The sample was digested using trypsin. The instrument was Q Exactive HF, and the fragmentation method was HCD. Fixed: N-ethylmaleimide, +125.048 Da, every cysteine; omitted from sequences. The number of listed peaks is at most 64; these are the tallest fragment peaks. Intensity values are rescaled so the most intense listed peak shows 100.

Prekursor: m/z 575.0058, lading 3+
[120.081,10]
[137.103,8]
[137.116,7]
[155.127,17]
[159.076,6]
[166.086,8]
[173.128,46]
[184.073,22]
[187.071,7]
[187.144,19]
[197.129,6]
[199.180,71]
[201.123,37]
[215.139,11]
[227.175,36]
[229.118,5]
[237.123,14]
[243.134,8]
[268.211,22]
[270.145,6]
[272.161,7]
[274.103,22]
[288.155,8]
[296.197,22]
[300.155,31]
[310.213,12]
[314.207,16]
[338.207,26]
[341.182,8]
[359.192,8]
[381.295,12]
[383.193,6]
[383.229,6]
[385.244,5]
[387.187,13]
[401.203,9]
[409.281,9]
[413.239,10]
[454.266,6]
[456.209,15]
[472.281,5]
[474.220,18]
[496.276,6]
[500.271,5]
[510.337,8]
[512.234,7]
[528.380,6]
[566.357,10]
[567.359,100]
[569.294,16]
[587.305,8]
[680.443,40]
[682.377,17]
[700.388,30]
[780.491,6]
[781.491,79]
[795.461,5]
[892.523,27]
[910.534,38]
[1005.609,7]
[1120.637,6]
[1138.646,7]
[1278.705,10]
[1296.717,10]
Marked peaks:
y1 +K[+8.0142]: 155.13
y2 +L: 268.21
y3 +I: 381.30
y4 +E: 510.34
y5 +G: 567.36
y6 +I: 680.44
y7 +T: 781.49
y8 +E: 910.53
y10 +DI: 1138.65
y12 +SA: 1296.72
b2 +IL: 227.18
b3 +S: 314.21
b7: 700.39
y1-H2O: 137.12
y8-H2O: 892.52
y9-H2O: 1005.61
y10-H2O: 1120.64
y12-H2O: 1278.71
b3-H2O: 296.20
b4-H2O: 409.28
b7-H2O: 682.38
b8-H2O: 795.46
a2: 199.18
int. SA: 159.08
int. LS-CO: 173.13
int. AD: 187.07
int. TI-CO: 187.14
int. TI-H2O: 197.13
int. LS: 201.12
int. TI: 215.14
int. DI: 229.12
int. IE: 243.13
int. SIS-H2O: 270.15
int. ISA: 272.16
int. SAD: 274.10
int. SIS: 288.16
int. ADI: 300.16
int. SISA: 359.19
int. ISAD: 387.19
int. ETIG: 401.20
int. IGEI: 413.24
Possible sequences:
- ILSISADIETIGEILK[+8.0142], 0.99
Modified residues: a heavy SILAC label on K16
Formula: C71[13C]6H135N15[15N]2O26
Matched intensity: 79%
Backbone bonds with an ion: 13 of 15
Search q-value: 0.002
Residues the ladder does not order: S5-A6